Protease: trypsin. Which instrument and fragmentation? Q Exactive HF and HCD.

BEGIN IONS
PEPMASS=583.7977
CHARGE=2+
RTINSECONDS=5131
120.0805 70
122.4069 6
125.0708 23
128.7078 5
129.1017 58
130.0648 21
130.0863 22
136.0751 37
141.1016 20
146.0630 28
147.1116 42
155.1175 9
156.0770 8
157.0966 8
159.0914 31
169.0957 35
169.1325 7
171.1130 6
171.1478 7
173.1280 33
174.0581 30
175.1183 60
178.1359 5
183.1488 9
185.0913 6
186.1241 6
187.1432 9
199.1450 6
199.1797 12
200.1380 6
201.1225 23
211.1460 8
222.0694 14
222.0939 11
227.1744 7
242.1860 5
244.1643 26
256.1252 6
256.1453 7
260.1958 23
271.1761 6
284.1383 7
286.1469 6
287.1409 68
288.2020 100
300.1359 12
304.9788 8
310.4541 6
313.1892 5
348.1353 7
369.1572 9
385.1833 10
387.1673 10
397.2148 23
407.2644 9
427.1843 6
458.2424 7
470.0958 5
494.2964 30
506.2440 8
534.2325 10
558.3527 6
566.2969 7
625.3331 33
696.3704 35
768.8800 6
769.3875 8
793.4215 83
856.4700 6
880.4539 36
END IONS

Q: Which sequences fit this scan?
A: (+42.01)-MLSPAMSFLK
Est. probability: 0.99

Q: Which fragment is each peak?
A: imm. F = 120.0805; y1-H2O = 129.1017; y1-NH3 = 130.0863; internal PA-CO = 141.1016; a1 = 146.0630; y1 = 147.1116; internal SP-CO = 157.0966; internal PA = 169.0957; internal LS-CO = 173.1280; b1 = 174.0581; internal SP = 185.0913; internal LS = 201.1225; y2-H2O = 242.1860; internal SPA = 256.1252; y2 = 260.1958; b2 = 287.1409; internal PAM = 300.1359; internal SPAM = 387.1673; y7(2+) = 397.2148; y3 = 407.2644; y4 = 494.2964; internal PAMSF = 534.2325; y5 = 625.3331; y6 = 696.3704; y7 = 793.4215; y8 = 880.4539